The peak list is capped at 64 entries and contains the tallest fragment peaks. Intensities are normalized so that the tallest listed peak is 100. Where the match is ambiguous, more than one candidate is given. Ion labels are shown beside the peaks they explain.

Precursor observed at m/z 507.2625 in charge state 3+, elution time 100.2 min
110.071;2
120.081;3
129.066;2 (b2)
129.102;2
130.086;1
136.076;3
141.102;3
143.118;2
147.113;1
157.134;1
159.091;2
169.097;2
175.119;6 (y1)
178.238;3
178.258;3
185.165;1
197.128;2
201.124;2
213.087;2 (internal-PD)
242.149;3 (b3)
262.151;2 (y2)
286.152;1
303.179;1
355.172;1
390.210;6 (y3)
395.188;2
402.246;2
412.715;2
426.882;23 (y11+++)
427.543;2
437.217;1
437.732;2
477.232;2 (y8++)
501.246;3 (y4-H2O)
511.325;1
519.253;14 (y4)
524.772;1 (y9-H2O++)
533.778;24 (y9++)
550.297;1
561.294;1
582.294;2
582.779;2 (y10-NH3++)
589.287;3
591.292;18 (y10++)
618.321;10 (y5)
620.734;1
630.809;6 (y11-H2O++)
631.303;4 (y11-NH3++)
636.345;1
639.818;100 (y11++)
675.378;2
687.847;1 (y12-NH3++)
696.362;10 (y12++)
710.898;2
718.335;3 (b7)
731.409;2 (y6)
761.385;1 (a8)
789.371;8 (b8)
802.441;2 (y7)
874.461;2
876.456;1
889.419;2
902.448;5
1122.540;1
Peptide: GALPDLEALVEQSR with a sodium ion in place of a proton (+21.982 Da) (unlocalised) [90%]
Protein: SLH domain-containing protein (Moth_2088, Q2RGQ8); Residues: 300-313

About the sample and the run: The sample comes from Moorella thermoacetica ATCC 39073. The proteins were cleaved with trypsin. Run on Orbitrap Fusion Lumos, fragmented with HCD.